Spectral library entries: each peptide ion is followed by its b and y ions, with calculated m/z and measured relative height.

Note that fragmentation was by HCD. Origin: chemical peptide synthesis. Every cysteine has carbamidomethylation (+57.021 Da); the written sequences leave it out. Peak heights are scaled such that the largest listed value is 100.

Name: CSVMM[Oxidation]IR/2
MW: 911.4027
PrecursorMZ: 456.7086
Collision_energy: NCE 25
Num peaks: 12
175.119 16 y1
248.070 42 b2
283.643 3 y4(2+)
288.203 11 y2
333.177 5 y5(2+)
347.138 17 b3
435.238 27 y3
478.179 2 b4
566.279 100 y4
625.214 1 b5
665.347 90 y5
752.379 39 y6

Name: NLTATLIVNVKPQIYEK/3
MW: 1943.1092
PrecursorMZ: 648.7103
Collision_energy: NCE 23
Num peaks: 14
147.113 2 y1
228.134 20 b2
329.182 3 b3
609.348 3 y10(2+)
614.351 2 b6
665.890 4 y11(2+)
722.432 7 y12(2+)
772.956 13 y13(2+)
777.414 2 y6
808.475 30 y14(2+)
858.998 100 y15(2+)
915.540 2 y16(2+)
1118.620 1 y9
1217.689 2 y10

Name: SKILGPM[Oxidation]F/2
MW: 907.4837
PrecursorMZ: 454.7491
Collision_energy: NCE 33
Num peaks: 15
166.086 51 y1
216.134 85 b2
250.166 4 b5(2+)
298.692 16 b6(2+)
313.122 34 y2
329.218 69 b3
410.174 72 y3
442.302 52 b4
467.196 76 y4
499.324 100 b5
580.280 8 y5
596.377 7 b6
693.364 5 y6
743.412 9 b7
821.459 2 y7

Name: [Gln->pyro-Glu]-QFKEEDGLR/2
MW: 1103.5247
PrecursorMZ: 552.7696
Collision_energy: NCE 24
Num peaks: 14
175.119 24 y1
259.108 3 b2
345.224 91 y3
387.203 19 b3
423.719 67 y7(2+)
460.251 41 y4
497.254 4 y8(2+)
516.245 46 b4
589.294 82 y5
645.288 20 b5
718.337 100 y6
760.315 43 b6
846.432 6 y7
930.420 6 b8

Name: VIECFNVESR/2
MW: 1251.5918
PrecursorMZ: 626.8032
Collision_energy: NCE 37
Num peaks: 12
175.119 20 y1
213.160 40 b2
262.151 49 y2
342.202 5 b3
391.194 22 y3
456.206 2 y7(2+)
490.262 18 y4
604.305 36 y5
751.373 46 y6
911.404 60 y7
1040.447 100 y8
1153.531 8 y9

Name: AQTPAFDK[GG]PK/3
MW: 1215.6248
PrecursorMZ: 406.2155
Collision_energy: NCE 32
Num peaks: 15
147.113 17 y1
200.103 53 b2
244.166 100 y2
301.151 31 b3
374.703 2 y5(2+)
398.203 5 b4
458.748 26 y7(2+)
469.241 9 b5
486.303 42 y3
509.272 3 y8(2+)
601.330 57 y4
616.309 3 b6
748.399 47 y5
819.436 32 y6
916.489 7 y7

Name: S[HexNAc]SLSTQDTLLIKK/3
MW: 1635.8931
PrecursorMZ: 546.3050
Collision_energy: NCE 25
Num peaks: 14
147.113 27 y1
275.208 67 y2
388.292 23 y3
501.376 6 y4
573.840 83 y10(2+)
614.460 7 y5
630.382 100 y11(2+)
673.898 10 y12(2+)
715.508 40 y6
830.535 32 y7
958.593 32 y8
1059.641 52 y9
1146.673 63 y10
1259.757 8 y11

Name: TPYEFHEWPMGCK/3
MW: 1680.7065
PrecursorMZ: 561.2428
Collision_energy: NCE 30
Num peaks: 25
147.113 18 y1
199.108 14 b2
296.633 20 y5(2+)
307.143 8 y2
364.165 23 y3
388.174 13 b6(2+)
389.672 2 y6(2+)
452.695 9 b7(2+)
491.214 3 b4
495.205 30 y4
522.723 13 y8(2+)
545.735 5 b8(2+)
592.258 100 y5
594.261 9 b9(2+)
596.257 16 y9(2+)
638.282 2 b5
660.779 11 y10(2+)
742.310 51 y11(2+)
775.341 2 b6
778.337 26 y6
790.837 25 y12(2+)
904.384 10 b7
907.380 18 y7
1044.439 10 y8
1191.507 6 y9

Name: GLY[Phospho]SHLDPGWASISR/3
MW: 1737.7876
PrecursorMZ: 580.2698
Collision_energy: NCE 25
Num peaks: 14
171.113 51 b2
267.156 10 y5(2+)
433.676 19 b7(2+)
437.233 70 y8(2+)
462.267 64 y4
510.713 13 b9(2+)
533.304 100 y5
603.753 58 b10(2+)
639.271 14 b11(2+)
719.383 22 y6
784.848 37 y13(2+)
866.344 69 b7
873.458 41 y8
1020.419 35 b9

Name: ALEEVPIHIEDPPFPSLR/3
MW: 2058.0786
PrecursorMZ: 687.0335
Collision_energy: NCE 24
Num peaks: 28
175.119 2 y1
185.128 59 b2
236.648 3 y4(2+)
314.171 15 b3
358.708 2 y6(2+)
407.235 36 y7(2+)
443.214 17 b4
464.748 2 y8(2+)
472.288 17 y4
542.282 10 b5
619.356 4 y5
623.819 2 b11(2+)
654.341 12 y11(2+)
672.346 1 b12(2+)
710.883 1 y12(2+)
716.409 18 y6
759.409 95 y13(2+)
808.943 38 y14(2+)
813.462 64 y7
873.465 41 y15(2+)
928.489 5 y8
937.986 100 y16(2+)
994.528 1 y17(2+)
1057.531 5 y9
1131.604 1 b10
1170.615 5 y10
1246.631 7 b11
1307.674 2 y11

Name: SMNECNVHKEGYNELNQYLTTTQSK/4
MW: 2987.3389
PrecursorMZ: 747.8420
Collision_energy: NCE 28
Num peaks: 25
147.113 5 y1
219.080 17 b2
234.145 12 y2
333.123 5 b3
362.203 7 y3
462.165 5 b4
463.251 17 y4
564.299 29 y5
564.896 2 b14(3+)
640.605 10 b16(3+)
665.346 100 y6
683.291 15 b17(3+)
778.430 78 y7
782.319 5 b13(2+)
835.307 7 b7
846.841 24 b14(2+)
903.383 22 b15(2+)
919.074 5 b23(3+)
941.494 37 y8
960.404 27 b16(2+)
1024.433 37 b17(2+)
1069.552 7 y9
1105.965 7 b18(2+)
1162.507 5 b19(2+)
1183.595 7 y10